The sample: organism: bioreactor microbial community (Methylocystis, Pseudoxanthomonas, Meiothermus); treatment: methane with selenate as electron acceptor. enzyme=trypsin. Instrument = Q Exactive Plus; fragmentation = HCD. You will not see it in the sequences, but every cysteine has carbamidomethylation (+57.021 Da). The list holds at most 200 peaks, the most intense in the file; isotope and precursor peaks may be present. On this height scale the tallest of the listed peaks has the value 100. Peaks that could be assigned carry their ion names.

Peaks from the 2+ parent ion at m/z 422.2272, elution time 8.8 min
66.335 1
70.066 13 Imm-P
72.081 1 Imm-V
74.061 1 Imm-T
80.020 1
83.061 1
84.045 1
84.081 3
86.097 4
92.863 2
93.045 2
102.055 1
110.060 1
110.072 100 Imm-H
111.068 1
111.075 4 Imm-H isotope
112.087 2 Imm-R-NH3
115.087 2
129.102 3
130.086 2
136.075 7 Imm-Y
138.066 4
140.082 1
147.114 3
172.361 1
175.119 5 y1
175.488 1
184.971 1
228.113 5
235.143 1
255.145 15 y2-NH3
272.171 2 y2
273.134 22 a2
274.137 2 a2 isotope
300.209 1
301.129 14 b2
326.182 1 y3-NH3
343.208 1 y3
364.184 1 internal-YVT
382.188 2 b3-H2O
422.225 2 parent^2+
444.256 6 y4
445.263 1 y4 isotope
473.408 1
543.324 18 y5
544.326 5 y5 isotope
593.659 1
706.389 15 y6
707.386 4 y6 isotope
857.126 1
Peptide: HYVTAPR
ID confidence: 0.99
Mods: none; Calculated monoisotopic mass: 842.4399 Da; Intensity explained: 84%; Bond coverage: 6 of 6; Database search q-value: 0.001; Stretches of unproven order: none